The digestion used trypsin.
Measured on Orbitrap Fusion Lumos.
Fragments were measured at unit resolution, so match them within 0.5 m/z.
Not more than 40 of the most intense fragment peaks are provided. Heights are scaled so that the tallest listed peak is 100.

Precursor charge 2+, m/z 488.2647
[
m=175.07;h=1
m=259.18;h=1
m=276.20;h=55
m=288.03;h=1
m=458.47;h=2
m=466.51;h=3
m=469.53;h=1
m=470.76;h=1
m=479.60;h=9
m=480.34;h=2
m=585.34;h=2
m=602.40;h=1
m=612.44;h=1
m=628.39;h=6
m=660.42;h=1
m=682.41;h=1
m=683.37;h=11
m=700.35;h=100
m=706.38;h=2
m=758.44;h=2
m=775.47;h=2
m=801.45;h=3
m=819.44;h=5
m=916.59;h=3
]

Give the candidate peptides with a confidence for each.
RLSEVDTR, 99%

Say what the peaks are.
700.35 = b6, 276.20 = y2, 683.37 = b6-NH3, 479.60 = prec-H2O++, 819.44 = y7, 706.38 = y6, 585.34 = b5, 682.41 = b6-H2O

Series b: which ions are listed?
b5 and b6.

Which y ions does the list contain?
y2, y6 and y7.

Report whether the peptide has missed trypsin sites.
1 altogether: after R1.

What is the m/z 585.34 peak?
The ion b5 gives the peak at m/z 585.34; it corresponds to the first 5 residues (RLSEV), charge 1+.